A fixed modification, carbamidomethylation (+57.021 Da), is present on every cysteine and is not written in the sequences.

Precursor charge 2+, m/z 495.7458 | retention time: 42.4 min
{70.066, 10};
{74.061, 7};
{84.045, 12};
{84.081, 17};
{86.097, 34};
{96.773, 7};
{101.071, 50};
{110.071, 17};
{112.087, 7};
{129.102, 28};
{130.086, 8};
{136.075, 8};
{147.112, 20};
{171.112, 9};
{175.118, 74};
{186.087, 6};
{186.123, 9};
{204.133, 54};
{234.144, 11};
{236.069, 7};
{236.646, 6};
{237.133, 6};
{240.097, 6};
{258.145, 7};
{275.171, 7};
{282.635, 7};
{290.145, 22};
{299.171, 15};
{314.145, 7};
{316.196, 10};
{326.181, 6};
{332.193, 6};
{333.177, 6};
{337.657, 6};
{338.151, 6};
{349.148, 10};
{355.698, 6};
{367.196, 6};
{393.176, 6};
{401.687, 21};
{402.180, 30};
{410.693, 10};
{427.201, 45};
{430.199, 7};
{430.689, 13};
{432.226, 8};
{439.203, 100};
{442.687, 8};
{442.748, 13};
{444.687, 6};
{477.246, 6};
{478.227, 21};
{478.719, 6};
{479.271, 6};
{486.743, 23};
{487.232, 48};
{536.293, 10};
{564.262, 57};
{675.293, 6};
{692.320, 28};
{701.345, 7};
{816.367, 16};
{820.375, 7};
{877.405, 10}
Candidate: LGQQHHDR
Match probability: 99%
Alternative assignments: n/a
Modified residues: none; Precursor mass error: -2.1 ppm; Cleavages seen: 7 of 7; Order not fixed by the main ion series: none
Interpreted peaks:
84.045,Imm-Q-17
86.097,Imm-L/I
101.071,Imm-Q
110.071,Imm-H
112.087,Imm-R-17
171.112,b2
175.118,y1
186.087,internal GQ
282.635,y4^2
290.145,y2
299.171,b3
314.145,internal GQQ
337.657,y5-18^2
338.151,y5-17^2
401.687,y6-18^2
402.180,y6-17^2
410.693,y6^2
427.201,y3
430.199,y7-18^2
430.689,y7-17^2
439.203,y7^2
486.743,parent-18^2
487.232,parent-17^2
564.262,y4
675.293,y5-17
692.320,y5
701.345,b6
816.367,b7
820.375,y6
877.405,y7

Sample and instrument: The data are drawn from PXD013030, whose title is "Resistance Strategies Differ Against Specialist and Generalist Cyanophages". Sample details: organism: Synechococcus; treatment: cyanophage infection. The proteins underwent trypsin digestion. Instrument and fragmentation method: Q Exactive, HCD.